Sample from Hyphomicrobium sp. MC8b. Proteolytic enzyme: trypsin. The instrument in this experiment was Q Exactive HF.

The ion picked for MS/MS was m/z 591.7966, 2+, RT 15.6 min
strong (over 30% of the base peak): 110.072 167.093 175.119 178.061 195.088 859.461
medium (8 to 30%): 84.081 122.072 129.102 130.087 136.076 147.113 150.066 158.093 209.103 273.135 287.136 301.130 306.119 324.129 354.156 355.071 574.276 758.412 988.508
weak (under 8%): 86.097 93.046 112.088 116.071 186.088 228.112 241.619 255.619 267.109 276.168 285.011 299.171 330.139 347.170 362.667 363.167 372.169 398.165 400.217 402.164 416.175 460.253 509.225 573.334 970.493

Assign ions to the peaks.
  175.12 y1
  347.17 y3
  460.25 y4
  573.33 y5
  758.41 y7
  859.46 y8
  988.51 y9
  195.09 b2
  324.13 b3
  158.09 y1-NH3
  330.14 y3-NH3
  970.49 y9-H2O
  306.12 b3-H2O
  167.09 a2
  186.09 internal GQ
  267.11 internal HE
  287.14 internal TGQ
  299.17 internal GQI
  400.22 internal TGQI
  416.18 internal ETGQ
  86.10 immonium L/I
  110.07 immonium H
  112.09 immonium R-NH3

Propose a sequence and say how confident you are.
GHETGQIIGDR, secure, 99%

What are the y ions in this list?
y1, y3, y4, y5, y7, y8 and y9.